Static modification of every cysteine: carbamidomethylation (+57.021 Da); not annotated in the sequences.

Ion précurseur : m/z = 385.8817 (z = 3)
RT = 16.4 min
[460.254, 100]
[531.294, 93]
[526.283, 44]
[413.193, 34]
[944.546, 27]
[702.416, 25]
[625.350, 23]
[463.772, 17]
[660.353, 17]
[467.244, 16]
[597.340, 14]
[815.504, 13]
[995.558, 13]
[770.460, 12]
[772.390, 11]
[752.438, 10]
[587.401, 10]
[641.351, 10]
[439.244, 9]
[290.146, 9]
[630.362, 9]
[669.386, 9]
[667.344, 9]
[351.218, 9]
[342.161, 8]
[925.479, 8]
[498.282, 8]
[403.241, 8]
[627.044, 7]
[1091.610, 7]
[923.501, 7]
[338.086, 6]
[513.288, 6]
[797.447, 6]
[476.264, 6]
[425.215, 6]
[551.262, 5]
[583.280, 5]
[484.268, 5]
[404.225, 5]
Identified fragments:
  290.146 y2 +DR
  460.254 y4 +GI
  531.294 y5 +A
  630.362 y6 +V
  476.264 y9++ +HAI
  342.161 b3 +FGH
  413.193 b4 +A
  526.283 b5 +I
  625.350 b6 +V
  513.288 y5-H2O
  797.447 y8-NH3
  498.282 a5
Peptide matches: {"FGHAIVAGIDR": 0.99}
Theoretical neutral mass: 1154.6196 Da; Stretches of unproven order: F1-G2, G8-I9, D10-R11

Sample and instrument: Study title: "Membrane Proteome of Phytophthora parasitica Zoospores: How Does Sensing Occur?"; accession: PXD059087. The biological source of the sample is Phytophthora nicotianae. The sample: material: zoospore flagella membrane fraction; time: zoospore stage; medium: V8 liquid medium, then 2% water agar for 7 days, zoospores released in water; extract: membrane-enriched (Mem-PER), SDS-PAGE gel band in-gel tryptic digest. Proteins were proteolysed with trypsin. Measurements were performed with timsTOF Pro as the instrument.